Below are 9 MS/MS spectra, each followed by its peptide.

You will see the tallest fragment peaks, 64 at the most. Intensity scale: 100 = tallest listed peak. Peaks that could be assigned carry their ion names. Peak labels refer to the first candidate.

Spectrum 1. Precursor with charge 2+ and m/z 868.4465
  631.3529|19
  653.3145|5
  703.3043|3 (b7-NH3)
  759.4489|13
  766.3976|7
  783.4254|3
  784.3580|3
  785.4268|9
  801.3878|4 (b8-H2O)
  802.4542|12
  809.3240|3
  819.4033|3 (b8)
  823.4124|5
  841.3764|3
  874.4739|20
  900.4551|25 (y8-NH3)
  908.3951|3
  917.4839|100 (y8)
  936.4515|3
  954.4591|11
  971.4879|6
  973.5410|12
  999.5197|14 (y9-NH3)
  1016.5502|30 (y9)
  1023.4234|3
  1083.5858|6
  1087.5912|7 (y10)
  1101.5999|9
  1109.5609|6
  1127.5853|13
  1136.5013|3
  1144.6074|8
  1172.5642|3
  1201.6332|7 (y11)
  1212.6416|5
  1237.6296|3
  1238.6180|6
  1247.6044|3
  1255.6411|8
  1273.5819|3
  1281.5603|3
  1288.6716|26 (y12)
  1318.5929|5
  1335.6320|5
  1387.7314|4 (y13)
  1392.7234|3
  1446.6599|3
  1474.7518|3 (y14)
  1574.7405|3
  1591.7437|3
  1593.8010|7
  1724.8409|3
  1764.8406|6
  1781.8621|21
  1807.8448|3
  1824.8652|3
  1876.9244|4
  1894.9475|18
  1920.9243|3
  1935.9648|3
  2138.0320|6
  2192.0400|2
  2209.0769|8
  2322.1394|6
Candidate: NFSVSNAVPFAIEANR (0.90)
Chemical formula: C77H118N22O24
Precursor error: +5.5 ppm
Stretches of unproven order: N1-F2, P9-R16

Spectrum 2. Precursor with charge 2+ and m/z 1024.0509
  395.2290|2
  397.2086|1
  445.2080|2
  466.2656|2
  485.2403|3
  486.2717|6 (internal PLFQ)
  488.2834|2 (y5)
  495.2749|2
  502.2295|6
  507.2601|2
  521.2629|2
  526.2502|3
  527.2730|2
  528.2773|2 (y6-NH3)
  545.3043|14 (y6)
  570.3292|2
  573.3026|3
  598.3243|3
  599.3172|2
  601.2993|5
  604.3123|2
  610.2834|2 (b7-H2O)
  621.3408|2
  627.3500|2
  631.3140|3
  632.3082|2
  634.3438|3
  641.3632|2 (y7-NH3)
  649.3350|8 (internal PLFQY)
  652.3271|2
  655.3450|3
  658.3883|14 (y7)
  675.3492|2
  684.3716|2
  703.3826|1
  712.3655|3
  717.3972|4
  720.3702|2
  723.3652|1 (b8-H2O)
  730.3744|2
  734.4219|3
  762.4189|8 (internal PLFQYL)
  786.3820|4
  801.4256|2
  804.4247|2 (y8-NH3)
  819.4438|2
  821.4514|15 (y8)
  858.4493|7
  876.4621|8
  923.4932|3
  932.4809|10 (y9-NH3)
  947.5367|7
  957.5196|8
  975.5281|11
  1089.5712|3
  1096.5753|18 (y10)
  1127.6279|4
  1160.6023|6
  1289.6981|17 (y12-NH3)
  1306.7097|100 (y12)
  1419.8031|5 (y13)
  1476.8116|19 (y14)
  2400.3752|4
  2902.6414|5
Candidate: AAADEIGLPLFQYLGGVNAK (0.90)
Chemical formula: C94H147N23O28
Precursor error: +4.2 ppm
Stretches of unproven order: A1-I6, P9-L10, F11-Q12, G16-K20

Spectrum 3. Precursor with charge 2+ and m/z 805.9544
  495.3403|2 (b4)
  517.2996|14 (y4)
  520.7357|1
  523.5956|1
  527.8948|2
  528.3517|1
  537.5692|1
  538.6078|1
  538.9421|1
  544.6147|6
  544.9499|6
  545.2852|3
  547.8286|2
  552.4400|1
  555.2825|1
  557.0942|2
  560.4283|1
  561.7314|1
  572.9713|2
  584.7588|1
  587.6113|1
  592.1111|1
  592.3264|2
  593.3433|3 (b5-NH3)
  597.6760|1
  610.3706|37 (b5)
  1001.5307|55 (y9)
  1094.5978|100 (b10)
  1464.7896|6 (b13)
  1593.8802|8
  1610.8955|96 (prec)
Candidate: RKPIDAGQLDLQEK (0.90)
Chemical formula: C69H119N21O23
Precursor error: +9.6 ppm
Stretches of unproven order: R1-I4, A6-D10, L11-E13

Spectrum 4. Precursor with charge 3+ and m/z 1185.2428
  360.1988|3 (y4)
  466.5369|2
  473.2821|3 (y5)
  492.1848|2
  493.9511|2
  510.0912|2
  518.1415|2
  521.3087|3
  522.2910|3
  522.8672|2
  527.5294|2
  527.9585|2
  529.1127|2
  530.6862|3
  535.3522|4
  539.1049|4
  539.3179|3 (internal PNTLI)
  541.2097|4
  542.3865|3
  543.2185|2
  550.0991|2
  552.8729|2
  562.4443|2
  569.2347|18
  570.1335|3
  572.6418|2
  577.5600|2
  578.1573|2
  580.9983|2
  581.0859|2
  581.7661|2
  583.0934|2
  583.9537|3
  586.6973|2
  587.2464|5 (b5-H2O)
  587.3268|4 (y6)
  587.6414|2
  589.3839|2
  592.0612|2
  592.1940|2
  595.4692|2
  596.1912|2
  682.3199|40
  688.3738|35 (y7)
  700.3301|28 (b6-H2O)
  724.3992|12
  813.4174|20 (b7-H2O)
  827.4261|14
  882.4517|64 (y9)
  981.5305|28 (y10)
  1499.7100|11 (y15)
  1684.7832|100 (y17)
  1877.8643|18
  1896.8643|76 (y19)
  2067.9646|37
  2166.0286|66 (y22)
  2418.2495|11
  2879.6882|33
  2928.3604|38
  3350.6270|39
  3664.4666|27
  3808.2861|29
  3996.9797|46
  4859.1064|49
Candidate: EYPNTLINASGLDVGLPDGQMGNSEVGHTNIGAGR (0.90)
Chemical formula: C149H237N45O54S
Precursor error: +4.6 ppm
Stretches of unproven order: E1-D13, V14-L16, P17-D18, G19-Q20, M21-E25, G27-H28, G32-R35

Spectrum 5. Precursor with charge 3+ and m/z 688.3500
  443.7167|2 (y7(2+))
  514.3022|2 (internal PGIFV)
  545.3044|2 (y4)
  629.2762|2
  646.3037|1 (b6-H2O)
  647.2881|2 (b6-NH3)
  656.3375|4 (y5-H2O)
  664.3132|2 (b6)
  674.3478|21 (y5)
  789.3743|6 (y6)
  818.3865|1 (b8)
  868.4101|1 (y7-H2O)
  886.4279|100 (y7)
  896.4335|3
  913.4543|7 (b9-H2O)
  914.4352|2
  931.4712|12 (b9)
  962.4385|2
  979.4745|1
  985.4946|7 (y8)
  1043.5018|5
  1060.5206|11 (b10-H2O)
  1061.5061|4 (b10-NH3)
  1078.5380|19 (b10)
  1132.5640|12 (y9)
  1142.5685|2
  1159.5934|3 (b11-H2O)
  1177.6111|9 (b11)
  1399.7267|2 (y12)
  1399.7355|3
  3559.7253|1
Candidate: FMTANVPGIFVPDEQIER (0.90)
Chemical formula: C93H143N23O28S
Precursor error: +4.3 ppm
Stretches of unproven order: F1-V6, P7-G8, Q15-R18

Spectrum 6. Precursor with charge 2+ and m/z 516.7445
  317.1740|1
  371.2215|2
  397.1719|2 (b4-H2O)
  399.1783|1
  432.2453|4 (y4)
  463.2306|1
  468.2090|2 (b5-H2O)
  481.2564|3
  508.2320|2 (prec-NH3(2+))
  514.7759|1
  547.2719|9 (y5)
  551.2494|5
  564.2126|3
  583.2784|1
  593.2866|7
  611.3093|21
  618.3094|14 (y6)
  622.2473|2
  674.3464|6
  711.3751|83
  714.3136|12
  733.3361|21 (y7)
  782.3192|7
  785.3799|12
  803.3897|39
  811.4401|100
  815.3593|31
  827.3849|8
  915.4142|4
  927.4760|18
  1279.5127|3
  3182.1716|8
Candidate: EGLDADGLDK (0.90)
Chemical formula: C42H69N11O19
Precursor error: -2.6 ppm
Stretches of unproven order: E1-L3, G7-K10

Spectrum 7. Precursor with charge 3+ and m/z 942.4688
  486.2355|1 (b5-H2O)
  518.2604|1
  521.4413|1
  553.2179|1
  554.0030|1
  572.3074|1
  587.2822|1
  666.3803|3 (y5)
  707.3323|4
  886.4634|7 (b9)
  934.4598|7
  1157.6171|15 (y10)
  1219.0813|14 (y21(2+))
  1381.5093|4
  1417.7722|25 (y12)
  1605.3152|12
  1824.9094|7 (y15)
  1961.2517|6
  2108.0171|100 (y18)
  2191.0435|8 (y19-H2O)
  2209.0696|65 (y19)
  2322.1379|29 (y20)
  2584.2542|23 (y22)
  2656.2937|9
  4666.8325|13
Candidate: AVAFDITPADYEDFIASLGYYLDKK (0.90)
Chemical formula: C133H193N27O41
Precursor error: -0.1 ppm
Stretches of unproven order: A1-A3, P8-A9, Y11-D13, F14-I15, A16-Y20, Y21-K25

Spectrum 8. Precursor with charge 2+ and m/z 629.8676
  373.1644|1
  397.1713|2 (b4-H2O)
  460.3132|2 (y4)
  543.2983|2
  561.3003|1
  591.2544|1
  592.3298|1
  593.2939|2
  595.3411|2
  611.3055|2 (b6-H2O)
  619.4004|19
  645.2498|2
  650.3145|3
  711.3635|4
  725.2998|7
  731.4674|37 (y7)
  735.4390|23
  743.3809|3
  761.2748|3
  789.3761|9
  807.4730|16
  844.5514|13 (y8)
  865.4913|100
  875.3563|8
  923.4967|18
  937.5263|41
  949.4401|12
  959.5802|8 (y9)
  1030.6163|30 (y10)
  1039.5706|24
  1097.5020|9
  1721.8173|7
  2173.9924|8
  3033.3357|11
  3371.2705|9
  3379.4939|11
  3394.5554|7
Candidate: EVADITGIVLTK (0.90)
Chemical formula: C56H99N13O19
Precursor error: +2.1 ppm
Stretches of unproven order: E1-V2, T6-I8, V9-K12

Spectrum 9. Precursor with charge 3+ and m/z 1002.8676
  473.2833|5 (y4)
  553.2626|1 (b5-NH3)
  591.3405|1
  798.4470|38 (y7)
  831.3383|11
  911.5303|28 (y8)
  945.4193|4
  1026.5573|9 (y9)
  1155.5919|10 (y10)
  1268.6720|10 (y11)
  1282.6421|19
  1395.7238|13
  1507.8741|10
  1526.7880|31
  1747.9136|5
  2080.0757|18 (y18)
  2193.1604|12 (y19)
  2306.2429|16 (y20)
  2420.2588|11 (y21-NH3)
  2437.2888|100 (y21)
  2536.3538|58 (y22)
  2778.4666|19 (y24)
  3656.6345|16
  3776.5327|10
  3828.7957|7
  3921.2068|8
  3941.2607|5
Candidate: VENQVMIIYAVINNHLEDIPIDNIAR (0.90)
Chemical formula: C133H216N36O41S
Precursor error: +5.5 ppm
Stretches of unproven order: V1-E2, N3-Q4, Y9-H15, P20-D22, N23-R26

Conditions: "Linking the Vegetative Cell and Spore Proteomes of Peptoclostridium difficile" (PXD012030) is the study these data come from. The sample was taken from Clostridioides difficile 630. The study compares the proteomes of Peptoclostridium difficile vegetative cells and spores. 15N-labelled vegetative cells are mixed with unlabelled spores for relative quantification of proteins shared or specific to each cell form. Sample details: strain: 630; method: 15N metabolic labelling; ZIC-HILIC fractionation; nanoLC FT-ICR MS/MS. Digest: trypsin.